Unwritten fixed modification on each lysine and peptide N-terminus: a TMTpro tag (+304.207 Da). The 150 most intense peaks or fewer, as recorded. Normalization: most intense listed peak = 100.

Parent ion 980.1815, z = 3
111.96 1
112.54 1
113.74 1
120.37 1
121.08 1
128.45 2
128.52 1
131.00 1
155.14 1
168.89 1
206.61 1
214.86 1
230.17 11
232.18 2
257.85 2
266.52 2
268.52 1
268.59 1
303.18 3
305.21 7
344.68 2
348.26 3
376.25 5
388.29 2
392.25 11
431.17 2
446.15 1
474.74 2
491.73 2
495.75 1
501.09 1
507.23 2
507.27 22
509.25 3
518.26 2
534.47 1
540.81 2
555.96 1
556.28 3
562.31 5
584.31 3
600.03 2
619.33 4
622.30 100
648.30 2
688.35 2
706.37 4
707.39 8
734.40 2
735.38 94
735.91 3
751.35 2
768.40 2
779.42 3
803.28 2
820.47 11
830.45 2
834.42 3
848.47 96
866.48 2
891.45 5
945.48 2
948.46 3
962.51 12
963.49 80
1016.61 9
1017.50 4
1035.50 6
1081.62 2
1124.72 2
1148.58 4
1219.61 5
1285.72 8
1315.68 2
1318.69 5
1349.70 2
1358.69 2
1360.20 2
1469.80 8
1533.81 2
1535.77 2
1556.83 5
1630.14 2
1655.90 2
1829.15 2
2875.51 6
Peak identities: 303.18 y(2)+ +QR | 648.30 y(5)+ +PM(ox)T | 540.81 y(6)++ +K | 1349.70 y(9)+ +PGD | 1533.81 y(11)+ +PS | 376.25 b(1)+ +A | 562.31 b(3)+ +GE | 619.33 b(4)+ +G | 706.37 b(5)+ +S | 834.42 b(6)+ +Q | 891.45 b(7)+ +G | 948.46 b(8)+ +G | 1035.50 b(9)+ +S | 1148.58 b(10)+ +L | 1219.61 b(11)+ +A | 1318.69 b(12)+ +V | 584.31 y(5)-CH4SO+ | 1016.61 y(6)-CH4SO+ | 1285.72 y(9)-CH4SO+ | 1469.80 y(11)-CH4SO+ | 1556.83 y(12)-CH4SO+ | 1655.90 y(13)-CH4SO+ | 688.35 b(5)-H2O+ | 1017.50 b(9)-H2O+ | 348.26 a(1)+ | 305.21 cleaved tag
Best match: AGEGSQGGSLAVSPSPGDKPM(ox)TQR
Probability correct: 90%
Competing matches: none
Modified residues: oxidation on M21 | Mass error: +3.9 ppm | Explained intensity: 17% | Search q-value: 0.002 | Source protein: Membrane protein FAM174A (Fam174a, Q9D3L0) | Organism: Mus musculus

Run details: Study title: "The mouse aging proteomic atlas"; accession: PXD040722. Sample species: Mus musculus. Conditions of this sample: strain: C57BL/6J; genotype: wild type; mixed in run: ages 6, 15, 24 and 30 months. The protease used was trypsin. MS/MS acquired on Orbitrap Fusion Lumos.